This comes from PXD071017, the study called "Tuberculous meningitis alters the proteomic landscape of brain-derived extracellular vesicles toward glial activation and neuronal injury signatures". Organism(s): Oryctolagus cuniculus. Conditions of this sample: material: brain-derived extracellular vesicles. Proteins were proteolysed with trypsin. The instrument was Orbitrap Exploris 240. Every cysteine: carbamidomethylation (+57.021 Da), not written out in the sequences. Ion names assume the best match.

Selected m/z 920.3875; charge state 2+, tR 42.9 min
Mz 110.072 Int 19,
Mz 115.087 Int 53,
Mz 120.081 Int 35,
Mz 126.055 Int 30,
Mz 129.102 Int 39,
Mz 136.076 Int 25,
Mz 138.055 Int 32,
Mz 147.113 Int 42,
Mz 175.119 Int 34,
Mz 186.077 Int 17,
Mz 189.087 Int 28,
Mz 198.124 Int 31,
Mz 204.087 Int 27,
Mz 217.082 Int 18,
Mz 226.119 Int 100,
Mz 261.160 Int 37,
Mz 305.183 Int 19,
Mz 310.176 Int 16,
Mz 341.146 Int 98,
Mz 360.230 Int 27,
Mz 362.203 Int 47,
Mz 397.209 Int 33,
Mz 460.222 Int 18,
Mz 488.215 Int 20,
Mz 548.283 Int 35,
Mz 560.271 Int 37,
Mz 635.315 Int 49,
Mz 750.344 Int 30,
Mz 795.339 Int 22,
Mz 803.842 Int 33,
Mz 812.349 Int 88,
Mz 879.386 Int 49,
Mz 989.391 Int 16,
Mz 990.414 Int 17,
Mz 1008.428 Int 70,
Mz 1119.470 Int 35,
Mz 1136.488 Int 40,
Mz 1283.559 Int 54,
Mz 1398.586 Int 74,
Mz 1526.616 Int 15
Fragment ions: y(1) +K = 147.11, y(3) +GT = 305.18, y(4) +G = 362.20, y(5) +W = 548.28, y(6) +S = 635.32, y(7) +D = 750.34, y(8) +E = 879.39, y(9) +E = 1008.43, y(10) +Q = 1136.49, y(11) +F = 1283.56, y(12) +D = 1398.59, y(14) 2+ +PQ = 812.35, b(2) +SE = 217.08, y(1)-H2O = 129.10, y(9)-H2O = 990.41, y(10)-NH3 = 1119.47, y(14)-NH3 2+ = 803.84, a(2) = 189.09, internal-PQ-CO = 198.12, internal-PQ = 226.12, internal-PQD = 341.15, internal-PQDF = 488.22, imm. F = 120.08
Peptide: SEPQDFQEEDSWGGTK
Confidence: 99%
Modifications: none; Elemental formula: C78H110N20O32; Calculated mass: 1838.7595 Da; Error: +0.5 ppm; Cleavages seen: 12 of 15; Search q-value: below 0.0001; Protein: Microtubule associated protein 1A (MAP1A, G1SNP7); Residues: 1010-1025; Observed mass: 1838.760 Da; Order not shown by the fragments: S1-E2, P3-Q4, G14-T15